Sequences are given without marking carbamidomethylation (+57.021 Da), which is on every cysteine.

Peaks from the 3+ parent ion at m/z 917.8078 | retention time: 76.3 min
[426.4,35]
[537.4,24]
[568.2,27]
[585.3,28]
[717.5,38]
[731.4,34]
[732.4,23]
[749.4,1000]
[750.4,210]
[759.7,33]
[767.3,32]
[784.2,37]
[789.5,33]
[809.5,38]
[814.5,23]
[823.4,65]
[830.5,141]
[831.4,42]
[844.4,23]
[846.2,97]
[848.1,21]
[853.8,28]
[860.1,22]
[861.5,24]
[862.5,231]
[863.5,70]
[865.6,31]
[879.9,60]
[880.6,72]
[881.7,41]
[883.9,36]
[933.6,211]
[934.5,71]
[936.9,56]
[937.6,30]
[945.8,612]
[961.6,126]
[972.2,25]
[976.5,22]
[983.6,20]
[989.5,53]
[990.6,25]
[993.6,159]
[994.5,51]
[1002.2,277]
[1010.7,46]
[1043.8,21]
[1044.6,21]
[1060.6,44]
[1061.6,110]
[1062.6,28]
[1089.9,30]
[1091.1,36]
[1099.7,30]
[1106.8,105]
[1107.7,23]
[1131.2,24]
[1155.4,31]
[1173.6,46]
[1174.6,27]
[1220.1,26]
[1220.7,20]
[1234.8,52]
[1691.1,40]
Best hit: GLAALQYLYLQDNNLQALPDNTFR, 0.99
Mods: none | Formula: C124H191N33O38 | Calculated monoisotopic mass: 2750.4028 Da | Bonds covered: 11 of 23 | Precursor neutral mass: 2750.402 Da
Labelled peaks:
y6: 749.4
y7: 862.5
y8: 933.6
y9: 1061.6
y14²⁺: 823.4
y15²⁺: 879.9
y16²⁺: 961.6
b5: 426.4
b7: 717.5
b8: 830.5
b9: 993.6
b10: 1106.8
b11: 1234.8
b14²⁺: 789.5
b15²⁺: 846.2
b17²⁺: 945.8
b18²⁺: 1002.2
y6-H2O: 731.4
y9-NH3: 1044.6
y6 M+1: 750.4
b8 M+1: 831.4
y7 M+1: 863.5
y8 M+1: 934.5
b9 M+1: 994.5
y9 M+1: 1062.6
b10 M+1: 1107.7

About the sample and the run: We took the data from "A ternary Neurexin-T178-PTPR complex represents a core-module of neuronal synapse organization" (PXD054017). The study covers Mus musculus and Rattus norvegicus. Sample conditions: material: brain membrane fraction; treatment: affinity purification with anti-RTN4R; method: Orbitrap Elite, CID top10. Peptides were generated by digestion with trypsin. Expect fragment mass errors of up to 0.5 m/z.